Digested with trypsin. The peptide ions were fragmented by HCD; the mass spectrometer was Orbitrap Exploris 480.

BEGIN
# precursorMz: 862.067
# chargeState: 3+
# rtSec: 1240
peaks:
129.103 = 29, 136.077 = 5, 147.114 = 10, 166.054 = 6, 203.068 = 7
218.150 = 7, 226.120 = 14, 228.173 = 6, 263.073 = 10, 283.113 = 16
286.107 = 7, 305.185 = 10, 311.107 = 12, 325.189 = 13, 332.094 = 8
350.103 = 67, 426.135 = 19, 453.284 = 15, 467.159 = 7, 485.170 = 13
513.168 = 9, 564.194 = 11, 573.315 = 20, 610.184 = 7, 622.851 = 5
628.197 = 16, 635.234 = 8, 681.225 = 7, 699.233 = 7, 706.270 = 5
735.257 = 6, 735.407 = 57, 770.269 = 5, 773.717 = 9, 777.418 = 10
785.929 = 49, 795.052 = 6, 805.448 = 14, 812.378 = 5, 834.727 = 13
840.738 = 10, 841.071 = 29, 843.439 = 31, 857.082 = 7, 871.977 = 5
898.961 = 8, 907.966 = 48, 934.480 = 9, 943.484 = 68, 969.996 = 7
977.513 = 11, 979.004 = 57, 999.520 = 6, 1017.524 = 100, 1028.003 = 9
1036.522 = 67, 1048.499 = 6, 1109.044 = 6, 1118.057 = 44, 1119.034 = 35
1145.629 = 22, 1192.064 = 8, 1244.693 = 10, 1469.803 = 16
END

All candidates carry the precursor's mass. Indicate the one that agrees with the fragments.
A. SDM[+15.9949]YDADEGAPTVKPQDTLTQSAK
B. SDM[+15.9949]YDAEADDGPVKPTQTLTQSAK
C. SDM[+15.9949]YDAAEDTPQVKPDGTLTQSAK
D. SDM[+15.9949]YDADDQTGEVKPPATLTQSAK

Chosen: C (SDM[+15.9949]YDAAEDTPQVKPDGTLTQSAK). Series b and y, matched ions: 12 for A, 15 for B, 24 for C and 12 for D.

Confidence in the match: firm
Marked peaks: 147.114: y(1) | 218.150: y(2) | 305.185: y(3) | 805.448: y(8) | 1017.524: y(10) | 1145.629: y(11) | 573.315: y(11)^2 | 1244.693: y(12) | 622.851: y(12)^2 | 1469.803: y(14) | 735.407: y(14)^2 | 785.929: y(15)^2 | 843.439: y(16)^2 | 907.966: y(17)^2 | 943.484: y(18)^2 | 979.004: y(19)^2 | 1036.522: y(20)^2 | 1118.057: y(21)^2 | 203.068: b(2) | 350.103: b(3) | 513.168: b(4) | 628.197: b(5) | 699.233: b(6) | 770.269: b(7) | 129.103: y(1)-H2O | 999.520: y(10)-H2O | 777.418: y(15)-NH3^2 | 898.961: y(17)-H2O^2 | 934.480: y(18)-H2O^2 | 969.996: y(19)-H2O^2 | 1028.003: y(20)-NH3^2 | 1109.044: y(21)-H2O^2 | 286.107: b(3)-CH4SO | 332.094: b(3)-H2O | 564.194: b(5)-CH4SO | 610.184: b(5)-H2O | 635.234: b(6)-CH4SO | 681.225: b(6)-H2O | 706.270: b(7)-CH4SO | 485.170: a(4) | 840.738: p-CH4SO^3 | 226.120: int. PQ | 228.173: int. VK | 263.073: int. DM[+15.9949] | 283.113: int. M[+15.9949]Y-CO | 311.107: int. M[+15.9949]Y | 325.189: int. PQV | 426.135: int. DM[+15.9949]Y | 453.284: int. PQVK | 136.077: immonium Y